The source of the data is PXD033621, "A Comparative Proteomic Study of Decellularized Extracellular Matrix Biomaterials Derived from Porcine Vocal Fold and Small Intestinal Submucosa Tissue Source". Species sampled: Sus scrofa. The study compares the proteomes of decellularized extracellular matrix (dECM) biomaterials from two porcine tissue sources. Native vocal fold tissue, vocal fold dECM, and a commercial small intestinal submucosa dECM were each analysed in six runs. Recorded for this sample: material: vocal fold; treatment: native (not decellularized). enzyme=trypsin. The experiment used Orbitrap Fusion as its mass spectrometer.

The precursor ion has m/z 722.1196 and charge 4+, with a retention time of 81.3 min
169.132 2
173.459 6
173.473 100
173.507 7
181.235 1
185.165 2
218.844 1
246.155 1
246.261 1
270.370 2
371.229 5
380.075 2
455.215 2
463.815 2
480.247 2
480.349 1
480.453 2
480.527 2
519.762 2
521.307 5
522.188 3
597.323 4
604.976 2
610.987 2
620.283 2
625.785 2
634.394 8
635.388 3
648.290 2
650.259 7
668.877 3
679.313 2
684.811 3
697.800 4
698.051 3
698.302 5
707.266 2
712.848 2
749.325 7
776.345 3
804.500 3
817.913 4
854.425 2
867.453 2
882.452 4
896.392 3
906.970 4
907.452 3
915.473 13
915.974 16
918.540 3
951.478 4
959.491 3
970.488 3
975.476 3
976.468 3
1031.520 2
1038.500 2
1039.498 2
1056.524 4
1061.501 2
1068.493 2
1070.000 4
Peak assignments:
ion	m/z
b3	371.229
internal PELD	455.215
b10-H2O(2+)	519.762
y4	521.307
b5	597.323
y5	634.394
y7	804.500
b8	882.452
y17-NH3(2+)	906.970
y17(2+)	915.473
y17(2+) M+1	915.974
y8	918.540
b9-H2O	951.478
b10-H2O	1038.500
b10-NH3	1039.498
b10	1056.524
b21(2+)	1070.000
Match: KIEPELDGSSPVTSHDSSTNGLINFIK [90%]
Mods: none
Elemental formula: C125H201N33O45
Intensity explained: 28%
Bonds covered: 9 of 26
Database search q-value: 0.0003
Residues whose order the peaks leave open: K1-E3, P4-E5, L6-G8, P11-T19, N24-K27